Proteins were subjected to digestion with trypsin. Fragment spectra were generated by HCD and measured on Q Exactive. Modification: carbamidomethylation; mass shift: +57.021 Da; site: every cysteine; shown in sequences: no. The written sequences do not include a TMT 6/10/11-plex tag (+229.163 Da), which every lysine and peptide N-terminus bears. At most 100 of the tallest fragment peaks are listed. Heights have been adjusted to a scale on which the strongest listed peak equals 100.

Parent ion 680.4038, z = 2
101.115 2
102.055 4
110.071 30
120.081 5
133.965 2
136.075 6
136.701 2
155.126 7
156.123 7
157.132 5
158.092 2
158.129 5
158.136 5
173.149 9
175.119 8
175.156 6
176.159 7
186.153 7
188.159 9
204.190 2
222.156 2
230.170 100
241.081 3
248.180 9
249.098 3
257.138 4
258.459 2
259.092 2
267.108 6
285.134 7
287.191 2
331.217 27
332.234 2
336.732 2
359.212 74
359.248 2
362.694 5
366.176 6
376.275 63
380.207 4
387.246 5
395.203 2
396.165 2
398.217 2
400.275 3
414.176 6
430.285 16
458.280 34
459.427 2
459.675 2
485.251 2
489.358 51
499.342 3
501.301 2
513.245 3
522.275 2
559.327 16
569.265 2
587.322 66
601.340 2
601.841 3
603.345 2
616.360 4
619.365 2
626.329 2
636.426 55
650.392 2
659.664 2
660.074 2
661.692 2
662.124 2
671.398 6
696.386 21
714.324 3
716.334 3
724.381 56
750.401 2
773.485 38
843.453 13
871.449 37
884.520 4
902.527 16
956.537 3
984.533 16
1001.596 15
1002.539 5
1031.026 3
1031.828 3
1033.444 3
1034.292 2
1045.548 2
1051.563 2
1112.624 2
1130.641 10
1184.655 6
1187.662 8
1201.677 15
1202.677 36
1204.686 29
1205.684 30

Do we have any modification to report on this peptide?
No, nothing to report.

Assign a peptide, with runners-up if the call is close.
EVEHFLK (99%)

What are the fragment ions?
102.06 is imm. E, 110.07 is imm. H, 120.08 is imm. F, 230.17 is cleaved tag, 249.10 is internal-EH-H2O, 257.14 is internal-HF-CO, 267.11 is internal-EH, 285.13 is internal-HF, 331.22 is a1, 359.21 is b1, 359.25 is y1-NH3, 362.69 is b4²⁺, 366.18 is internal-VEH, 376.28 is y1, 387.25 is y4²⁺, 396.17 is internal-EHF-H2O, 398.22 is internal-HFL, 414.18 is internal-EHF, 430.29 is a2, 458.28 is b2, 489.36 is y2, 501.30 is y6²⁺, 513.25 is internal-VEHF, 559.33 is a3, 587.32 is b3, 636.43 is y3, 671.40 is precursor-H2O²⁺, 696.39 is a4, 724.38 is b4, 773.49 is y4, 843.45 is a5, 871.45 is b5, 884.52 is y5-H2O, 902.53 is y5, 956.54 is a6, 984.53 is b6, 1001.60 is y6

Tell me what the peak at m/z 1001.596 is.
The peak at m/z 1001.596 is assigned to y6, which represents the last 6 residues (VEHFLK), charge 1+.

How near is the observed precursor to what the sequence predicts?
The mass error is -2.5 ppm, as the calculated m/z is 680.4055.